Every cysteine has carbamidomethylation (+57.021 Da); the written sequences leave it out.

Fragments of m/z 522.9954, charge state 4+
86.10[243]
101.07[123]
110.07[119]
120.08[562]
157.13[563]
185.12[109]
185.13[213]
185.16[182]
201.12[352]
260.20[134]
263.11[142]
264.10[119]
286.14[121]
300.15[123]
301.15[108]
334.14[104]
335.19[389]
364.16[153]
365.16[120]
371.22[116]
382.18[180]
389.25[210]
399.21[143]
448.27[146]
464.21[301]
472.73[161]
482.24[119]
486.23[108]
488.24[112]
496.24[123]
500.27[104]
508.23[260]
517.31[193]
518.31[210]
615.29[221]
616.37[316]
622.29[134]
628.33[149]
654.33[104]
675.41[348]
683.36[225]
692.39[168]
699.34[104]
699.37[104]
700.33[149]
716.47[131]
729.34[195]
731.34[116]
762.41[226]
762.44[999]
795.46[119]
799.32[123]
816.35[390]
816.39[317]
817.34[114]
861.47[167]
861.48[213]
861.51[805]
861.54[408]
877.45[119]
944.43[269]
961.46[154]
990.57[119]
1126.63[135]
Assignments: {"120.08": "F immonium", "816.35": "y7", "464.21": "y12^3", "944.43": "y8", "508.23": "y9^2", "86.10": "L/I immonium", "615.29": "y5", "729.34": "y6", "382.18": "b4-H2O", "399.21": "y3", "622.29": "y11^2", "101.07": "Q immonium", "365.16": "y6^2", "110.07": "H immonium", "731.34": "y13^2", "699.34": "b7"}
Putative peptide: NPSTVEAFDLAQSNSEHSR
ID confidence: firm, 99%
Elemental formula: C86H133N27O34
Precursor mass error: +0.8 ppm
Intensity explained: 26%
Protein match: Phosphoribosylformylglycinamidine synthase (PFAS, O15067)
Observed mass: 2087.952 Da
Stretches of unproven order: N1-E6, D9-L10, S15-E16, H17-R19

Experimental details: Origin (species): Homo sapiens. The proteins were cleaved with trypsin. Instrument: TripleTOF 5600.